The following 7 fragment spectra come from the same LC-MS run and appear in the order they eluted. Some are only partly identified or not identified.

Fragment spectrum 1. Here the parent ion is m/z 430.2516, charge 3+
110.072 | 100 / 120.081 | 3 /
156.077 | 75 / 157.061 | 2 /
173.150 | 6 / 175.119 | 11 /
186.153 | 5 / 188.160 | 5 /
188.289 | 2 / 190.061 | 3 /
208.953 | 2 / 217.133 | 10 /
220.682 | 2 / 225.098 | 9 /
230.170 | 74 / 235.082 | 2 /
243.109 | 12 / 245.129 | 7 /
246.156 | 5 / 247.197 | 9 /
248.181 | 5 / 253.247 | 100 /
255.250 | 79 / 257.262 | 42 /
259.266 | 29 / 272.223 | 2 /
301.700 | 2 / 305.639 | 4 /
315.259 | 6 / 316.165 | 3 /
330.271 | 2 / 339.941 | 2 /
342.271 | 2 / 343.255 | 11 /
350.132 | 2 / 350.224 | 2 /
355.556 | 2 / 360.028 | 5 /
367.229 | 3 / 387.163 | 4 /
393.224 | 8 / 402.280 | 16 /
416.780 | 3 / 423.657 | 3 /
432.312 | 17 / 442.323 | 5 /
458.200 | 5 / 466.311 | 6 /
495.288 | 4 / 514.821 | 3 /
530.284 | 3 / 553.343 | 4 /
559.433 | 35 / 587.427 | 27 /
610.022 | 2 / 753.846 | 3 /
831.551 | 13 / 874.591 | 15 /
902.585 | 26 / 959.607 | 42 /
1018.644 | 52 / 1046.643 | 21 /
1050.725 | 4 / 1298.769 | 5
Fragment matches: 110.072 (imm. H) | 120.081 (imm. F) | 156.077 (y1) | 225.098 (y2-H2O) | 230.170 (tag ion) | 243.109 (y2) | 316.165 (internal-PFA) | 387.163 (y4) | 458.200 (y5) | 514.821 (b6-H2O++) | 559.433 (a1) | 587.427 (b1) | 831.551 (b3) | 874.591 (a4) | 902.585 (b4) | 959.607 (b5) | 1018.644 (a6) | 1046.643 (b6)
ID: [TMT6plex]-K[TMT6plex]PFAGSSH
Estimated confidence: 0.98

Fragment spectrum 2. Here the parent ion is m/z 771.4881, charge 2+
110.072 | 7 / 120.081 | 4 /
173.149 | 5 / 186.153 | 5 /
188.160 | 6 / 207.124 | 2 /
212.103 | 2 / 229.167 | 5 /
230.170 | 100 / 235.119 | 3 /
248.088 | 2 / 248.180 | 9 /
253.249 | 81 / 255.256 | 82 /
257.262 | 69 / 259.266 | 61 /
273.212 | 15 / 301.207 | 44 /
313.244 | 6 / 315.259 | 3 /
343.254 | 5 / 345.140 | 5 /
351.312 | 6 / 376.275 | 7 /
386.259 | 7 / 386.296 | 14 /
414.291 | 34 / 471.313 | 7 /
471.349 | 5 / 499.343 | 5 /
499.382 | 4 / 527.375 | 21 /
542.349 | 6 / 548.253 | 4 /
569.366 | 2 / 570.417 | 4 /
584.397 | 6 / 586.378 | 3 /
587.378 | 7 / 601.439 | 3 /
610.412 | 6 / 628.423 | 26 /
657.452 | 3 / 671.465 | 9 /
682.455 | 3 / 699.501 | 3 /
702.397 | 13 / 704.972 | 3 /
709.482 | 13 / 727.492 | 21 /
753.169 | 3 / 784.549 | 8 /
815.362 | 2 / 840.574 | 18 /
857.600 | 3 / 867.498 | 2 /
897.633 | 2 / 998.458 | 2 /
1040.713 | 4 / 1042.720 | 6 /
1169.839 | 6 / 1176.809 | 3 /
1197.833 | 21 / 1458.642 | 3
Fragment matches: 230.170 (tag ion) | 248.088 (y2) | 273.212 (a1) | 301.207 (b1) | 345.140 (y3) | 386.296 (a2) | 414.291 (b2) | 499.382 (a3) | 527.375 (b3) | 570.417 (internal-VLK[TMT6plex]) | 610.412 (b4-H2O) | 628.423 (b4) | 671.465 (internal-TVLK[TMT6plex]) | 699.501 (a5) | 702.397 (y4) | 704.972 (b9++) | 709.482 (b5-H2O) | 727.492 (b5) | 840.574 (b6) | 1169.839 (a7) | 1197.833 (b7)
ID: [TMT6plex]-AILTVLK[TMT6plex]PND
Estimated confidence: 0.99

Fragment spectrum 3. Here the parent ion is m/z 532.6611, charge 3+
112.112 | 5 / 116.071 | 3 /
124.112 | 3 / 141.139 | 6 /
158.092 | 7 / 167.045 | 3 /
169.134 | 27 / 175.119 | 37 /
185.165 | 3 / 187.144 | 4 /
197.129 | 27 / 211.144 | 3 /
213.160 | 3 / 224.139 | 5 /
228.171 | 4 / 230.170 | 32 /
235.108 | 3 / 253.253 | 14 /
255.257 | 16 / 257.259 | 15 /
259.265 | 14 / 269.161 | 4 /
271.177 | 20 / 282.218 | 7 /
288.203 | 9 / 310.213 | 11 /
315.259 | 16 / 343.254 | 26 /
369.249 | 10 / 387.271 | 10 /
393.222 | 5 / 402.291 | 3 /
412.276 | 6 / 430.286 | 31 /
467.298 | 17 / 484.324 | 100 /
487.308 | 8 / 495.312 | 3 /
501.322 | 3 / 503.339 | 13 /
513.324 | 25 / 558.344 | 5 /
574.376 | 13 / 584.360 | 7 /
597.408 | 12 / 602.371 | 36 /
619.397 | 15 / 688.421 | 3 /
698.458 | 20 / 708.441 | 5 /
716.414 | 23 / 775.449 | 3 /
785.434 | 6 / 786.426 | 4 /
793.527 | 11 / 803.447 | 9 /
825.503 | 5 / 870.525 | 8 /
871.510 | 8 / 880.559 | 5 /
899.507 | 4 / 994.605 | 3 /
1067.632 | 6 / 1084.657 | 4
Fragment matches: 158.092 (y1-NH3) | 169.134 (internal-PV-CO) | 175.119 (y1) | 185.165 (internal-VL-CO) | 197.129 (internal-PV) | 211.144 (internal-LP) | 213.160 (internal-VL) | 230.170 (tag ion) | 271.177 (y2-NH3) | 288.203 (y2) | 310.213 (internal-LPV) | 315.259 (a1) | 343.254 (b1) | 387.271 (y3) | 402.291 (a2) | 412.276 (b2-H2O) | 430.286 (b2) | 467.298 (y4-NH3) | 484.324 (y4) | 503.339 (a3) | 513.324 (b3-H2O) | 574.376 (a4) | 584.360 (b4-H2O) | 597.408 (y5) | 602.371 (b4) | 688.421 (a5) | 698.458 (y6) | 716.414 (b5) | 785.434 (b6) | 793.527 (y7-H2O) | 880.559 (y8) | 994.605 (y9)
ID: [TMT6plex]-ISTANS[Dehydrated]LTLPVLR
Estimated confidence: 0.45
Competing matches: [TMT6plex]-ISTANSLT[Dehydrated]LPVLR - 0.20

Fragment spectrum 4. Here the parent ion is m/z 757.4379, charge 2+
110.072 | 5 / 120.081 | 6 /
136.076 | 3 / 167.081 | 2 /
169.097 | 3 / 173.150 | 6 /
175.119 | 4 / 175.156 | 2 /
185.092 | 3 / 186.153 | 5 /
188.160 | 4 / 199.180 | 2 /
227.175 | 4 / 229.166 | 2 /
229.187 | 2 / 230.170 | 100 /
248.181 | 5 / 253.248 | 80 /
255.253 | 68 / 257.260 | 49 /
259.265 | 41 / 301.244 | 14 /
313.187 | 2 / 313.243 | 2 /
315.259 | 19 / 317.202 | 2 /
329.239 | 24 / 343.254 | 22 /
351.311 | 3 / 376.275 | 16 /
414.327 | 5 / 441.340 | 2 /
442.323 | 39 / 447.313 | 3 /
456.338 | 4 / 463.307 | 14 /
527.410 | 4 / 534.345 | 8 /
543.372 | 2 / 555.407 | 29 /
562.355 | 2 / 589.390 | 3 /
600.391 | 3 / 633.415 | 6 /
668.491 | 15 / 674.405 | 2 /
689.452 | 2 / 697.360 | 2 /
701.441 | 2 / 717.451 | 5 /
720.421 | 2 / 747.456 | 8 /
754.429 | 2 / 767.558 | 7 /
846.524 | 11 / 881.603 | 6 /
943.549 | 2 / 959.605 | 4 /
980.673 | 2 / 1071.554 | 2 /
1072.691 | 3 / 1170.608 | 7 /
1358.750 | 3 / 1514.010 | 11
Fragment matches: 120.081 (imm. F) | 230.170 (tag ion) | 315.259 (a1) | 343.254 (b1) | 376.275 (y1) | 414.327 (a2) | 442.323 (b2) | 447.313 (y2) | 589.390 (b3) | 689.452 (a4) | 697.360 (y4) | 717.451 (b4) | 1071.554 (y7)
ID: [+229.1629]-LVFQVC[+45.9877]TAK[+229.1629] at M+1
Estimated confidence: 0.85

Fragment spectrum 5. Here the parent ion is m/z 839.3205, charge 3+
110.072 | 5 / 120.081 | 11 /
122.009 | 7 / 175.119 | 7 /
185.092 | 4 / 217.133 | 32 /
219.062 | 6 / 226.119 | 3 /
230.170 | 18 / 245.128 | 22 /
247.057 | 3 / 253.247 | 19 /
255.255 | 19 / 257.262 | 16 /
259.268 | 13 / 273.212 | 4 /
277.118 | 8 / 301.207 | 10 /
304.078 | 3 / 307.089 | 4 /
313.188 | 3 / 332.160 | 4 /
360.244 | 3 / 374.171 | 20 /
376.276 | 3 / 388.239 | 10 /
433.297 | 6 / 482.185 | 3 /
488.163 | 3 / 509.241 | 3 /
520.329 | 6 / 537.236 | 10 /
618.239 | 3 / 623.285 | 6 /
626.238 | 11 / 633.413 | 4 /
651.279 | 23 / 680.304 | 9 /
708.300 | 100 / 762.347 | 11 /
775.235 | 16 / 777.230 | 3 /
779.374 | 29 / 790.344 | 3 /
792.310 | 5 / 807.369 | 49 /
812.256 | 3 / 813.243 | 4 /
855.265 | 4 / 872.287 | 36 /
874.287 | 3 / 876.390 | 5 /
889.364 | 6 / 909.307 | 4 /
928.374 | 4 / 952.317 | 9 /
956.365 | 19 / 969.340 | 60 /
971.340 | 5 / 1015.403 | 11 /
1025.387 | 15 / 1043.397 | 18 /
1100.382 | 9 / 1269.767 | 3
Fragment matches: 120.081 (imm. F) | 175.119 (y1) | 185.092 (internal-SP) | 217.133 (internal-PF-CO) | 219.062 (internal-PC[+45.9877]-CO) | 230.170 (tag ion) | 245.128 (internal-PF) | 247.057 (internal-PC[+45.9877]) | 273.212 (a1) | 277.118 (internal-FE) | 301.207 (b1) | 304.078 (internal-PC[+45.9877]G) | 307.089 (y2-NH3) | 332.160 (internal-SPF) | 360.244 (a2) | 374.171 (internal-PFE) | 388.239 (b2) | 482.185 (y4) | 488.163 (internal-PPC[+45.9877]GS) | 509.241 (a3) | 537.236 (b3) | 623.285 (a4) | 626.238 (y6) | 651.279 (b4) | 680.304 (a5) | 708.300 (b5) | 775.235 (y7) | 779.374 (a6) | 790.344 (b6-NH3) | 807.369 (b6) | 855.265 (y8-NH3) | 872.287 (y8) | 928.374 (a7) | 952.317 (y9-NH3) | 956.365 (b7) | 969.340 (y9) | 1015.403 (a8) | 1025.387 (b8-H2O) | 1043.397 (b8) | 1100.382 (y10)
ID: [+229.1629]-ASC[+45.9877]NGVC[+45.9877]SPFEMPPC[+45.9877]GSSAC[+45.9877]R
Estimated confidence: 0.90

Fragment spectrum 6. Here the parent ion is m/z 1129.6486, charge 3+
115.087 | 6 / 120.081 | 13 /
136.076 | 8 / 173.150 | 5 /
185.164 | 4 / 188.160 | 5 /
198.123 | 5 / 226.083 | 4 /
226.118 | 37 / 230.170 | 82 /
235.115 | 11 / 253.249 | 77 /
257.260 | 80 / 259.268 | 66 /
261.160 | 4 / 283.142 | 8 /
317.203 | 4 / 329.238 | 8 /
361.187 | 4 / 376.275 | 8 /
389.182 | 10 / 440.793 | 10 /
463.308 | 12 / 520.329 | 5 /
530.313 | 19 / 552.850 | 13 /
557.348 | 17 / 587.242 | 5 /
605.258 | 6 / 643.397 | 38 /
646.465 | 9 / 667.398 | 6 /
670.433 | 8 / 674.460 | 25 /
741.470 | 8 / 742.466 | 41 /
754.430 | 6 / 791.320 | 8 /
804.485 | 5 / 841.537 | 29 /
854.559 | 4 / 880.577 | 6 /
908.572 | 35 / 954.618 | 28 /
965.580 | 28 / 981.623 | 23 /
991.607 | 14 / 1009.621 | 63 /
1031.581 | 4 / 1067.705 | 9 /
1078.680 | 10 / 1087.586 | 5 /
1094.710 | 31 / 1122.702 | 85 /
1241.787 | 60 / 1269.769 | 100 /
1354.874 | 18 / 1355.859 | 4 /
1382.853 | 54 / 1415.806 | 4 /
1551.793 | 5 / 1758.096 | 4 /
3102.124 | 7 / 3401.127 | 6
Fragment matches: 120.081 (imm. F) | 136.076 (imm. Y) | 198.123 (internal-PQ-CO) | 226.118 (internal-PQ) | 230.170 (tag ion) | 261.160 (internal-LF) | 317.203 (b1) | 376.275 (y1) | 389.182 (internal-PQY) | 530.313 (y3) | 552.850 (b6-H2O++) | 605.258 (internal-PQYTD) | 643.397 (y4) | 646.465 (a2) | 674.460 (b2) | 742.466 (y5) | 804.485 (b10++) | 841.537 (y6) | 880.577 (a4) | 908.572 (b4) | 954.618 (y7) | 981.623 (a5) | 991.607 (b5-H2O) | 1009.621 (b5) | 1067.705 (y8) | 1094.710 (a6) | 1122.702 (b6) | 1269.769 (b7) | 1382.853 (b8)
ID: [TMT6plex]-SK[TMT6plex]PHTLFLPQYTDADFILVVLN[Ammonia-loss]GK[TMT6plex]
Estimated confidence: 0.75

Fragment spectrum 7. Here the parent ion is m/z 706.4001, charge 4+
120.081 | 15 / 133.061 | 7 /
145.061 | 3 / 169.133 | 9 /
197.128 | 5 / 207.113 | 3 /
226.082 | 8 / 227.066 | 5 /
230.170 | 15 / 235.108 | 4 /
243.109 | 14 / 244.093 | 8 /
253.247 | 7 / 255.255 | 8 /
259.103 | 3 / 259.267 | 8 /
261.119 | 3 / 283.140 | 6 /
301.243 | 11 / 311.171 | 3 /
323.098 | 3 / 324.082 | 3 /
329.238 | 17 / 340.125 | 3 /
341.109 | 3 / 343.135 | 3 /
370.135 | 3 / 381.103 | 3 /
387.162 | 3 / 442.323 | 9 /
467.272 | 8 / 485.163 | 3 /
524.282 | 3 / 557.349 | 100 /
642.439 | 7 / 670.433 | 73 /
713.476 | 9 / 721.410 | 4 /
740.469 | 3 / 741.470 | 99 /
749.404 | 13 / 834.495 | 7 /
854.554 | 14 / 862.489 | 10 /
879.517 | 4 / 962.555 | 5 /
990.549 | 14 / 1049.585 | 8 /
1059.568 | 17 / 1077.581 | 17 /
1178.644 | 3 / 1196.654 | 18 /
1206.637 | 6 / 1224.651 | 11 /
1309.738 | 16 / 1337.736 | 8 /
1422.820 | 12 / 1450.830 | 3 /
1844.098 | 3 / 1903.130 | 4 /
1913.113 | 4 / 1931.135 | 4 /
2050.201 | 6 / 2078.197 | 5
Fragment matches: 120.081 (imm. F) | 133.061 (y1) | 145.061 (internal-SG) | 169.133 (internal-PV-CO) | 197.128 (internal-PV) | 207.113 (internal-SF-CO) | 230.170 (tag ion) | 235.108 (internal-SF) | 243.109 (y2-H2O) | 244.093 (y2-NH3) | 259.103 (internal-SGN) | 261.119 (y2) | 283.140 (internal-PGQ) | 301.243 (a1) | 311.171 (internal-PVN) | 329.238 (b1) | 387.162 (internal-SGNQ) | 442.323 (b2) | 467.272 (internal-PVNR) | 524.282 (internal-PGQIQ) | 557.349 (b3) | 642.439 (a4) | 670.433 (b4) | 713.476 (a5) | 741.470 (b5) | 854.554 (b6) | 1844.098 (b15) | 1903.130 (a16) | 1913.113 (b16-H2O) | 1931.135 (b16) | 2050.201 (a17) | 2078.197 (b17)
ID: [TMT6plex]-VLDLAIPVNRPGQIQSFLLSGNQN
Estimated confidence: 0.45
Competing matches: [TMT6plex]-VLDLAIPVNRPGQLQSFLLSGNQN - 0.45

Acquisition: Source species: Lathyrus oleraceus subsp. oleraceus. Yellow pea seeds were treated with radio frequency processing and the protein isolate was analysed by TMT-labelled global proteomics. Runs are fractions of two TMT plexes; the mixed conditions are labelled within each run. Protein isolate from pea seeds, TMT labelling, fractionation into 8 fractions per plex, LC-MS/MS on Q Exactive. The proteins were cleaved with trypsin. The data come from Q Exactive.